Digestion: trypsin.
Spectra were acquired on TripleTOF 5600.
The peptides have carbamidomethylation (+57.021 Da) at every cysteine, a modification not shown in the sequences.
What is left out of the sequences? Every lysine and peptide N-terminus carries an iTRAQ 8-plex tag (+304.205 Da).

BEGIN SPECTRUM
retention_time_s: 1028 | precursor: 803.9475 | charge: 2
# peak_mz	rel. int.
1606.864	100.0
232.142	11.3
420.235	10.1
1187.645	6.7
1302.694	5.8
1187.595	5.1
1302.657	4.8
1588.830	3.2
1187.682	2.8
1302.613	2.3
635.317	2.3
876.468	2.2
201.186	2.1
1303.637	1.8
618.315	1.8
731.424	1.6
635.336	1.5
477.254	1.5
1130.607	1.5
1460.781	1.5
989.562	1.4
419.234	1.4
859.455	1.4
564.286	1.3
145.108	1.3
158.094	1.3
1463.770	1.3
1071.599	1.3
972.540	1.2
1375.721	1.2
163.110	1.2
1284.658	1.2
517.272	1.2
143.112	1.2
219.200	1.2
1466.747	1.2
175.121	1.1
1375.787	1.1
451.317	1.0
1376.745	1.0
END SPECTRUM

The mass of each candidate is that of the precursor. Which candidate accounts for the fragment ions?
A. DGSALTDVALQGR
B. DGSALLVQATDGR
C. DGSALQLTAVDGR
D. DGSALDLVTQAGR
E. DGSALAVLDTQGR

DGSALQLTAVDGR (C).

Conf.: 99%
Fragment assignments: 158.094 is y1-NH3 | 175.121 is y1 | 232.142 is y2 | 420.235 is b1 | 477.254 is b2 | 517.272 is y5 | 564.286 is b3 | 618.315 is y6 | 635.336 is b4 | 859.455 is y8 | 876.468 is b6 | 972.540 is y9 | 989.562 is b7 | 1130.607 is y11 | 1187.645 is y12 | 1375.721 is b11 | 1606.864 is precursor